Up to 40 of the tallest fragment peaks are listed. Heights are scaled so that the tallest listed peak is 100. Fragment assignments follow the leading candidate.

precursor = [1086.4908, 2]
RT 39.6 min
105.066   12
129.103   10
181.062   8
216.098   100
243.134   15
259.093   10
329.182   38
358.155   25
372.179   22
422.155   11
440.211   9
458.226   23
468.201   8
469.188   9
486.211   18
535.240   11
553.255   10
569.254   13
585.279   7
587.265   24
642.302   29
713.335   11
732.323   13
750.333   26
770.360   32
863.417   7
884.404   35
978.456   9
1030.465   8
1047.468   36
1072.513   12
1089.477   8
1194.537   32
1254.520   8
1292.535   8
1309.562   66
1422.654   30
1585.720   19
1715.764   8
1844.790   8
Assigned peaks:
358.155 → y3
486.211 → y4
585.279 → y5
642.302 → y6
713.335 → y7
770.360 → y8
884.404 → y9
1047.468 → y10
1194.537 → y11
1309.562 → y12
1422.654 → y13
1585.720 → y14
216.098 → b2
329.182 → b3
458.226 → b4
587.265 → b5
750.333 → b6
863.417 → b7
468.201 → y4-H2O
469.188 → y4-NH3
1292.535 → y12-NH3
440.211 → b4-H2O
569.254 → b5-H2O
732.323 → b6-H2O
243.134 → int IE
259.093 → int EE
372.179 → int IEE
422.155 → int EEY
535.240 → int IEEY
Best candidate: SQIEEYIDFYNGAGVQHMA - near certain, 99%
Mass error: +1.9 ppm
Intensity explained: 87%
Specificity: one end was not made by the enzyme

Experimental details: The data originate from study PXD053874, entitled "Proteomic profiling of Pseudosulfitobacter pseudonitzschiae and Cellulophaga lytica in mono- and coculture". The study covers Cellulophaga lytica and Pseudosulfitobacter pseudonitzschiae. Conditions of this sample: material: cells from agar colonies; medium: RMAR agar (1.2% agar). The proteins had been digested by trypsin. Fragmentation by HCD; spectra measured on Orbitrap Exploris 480.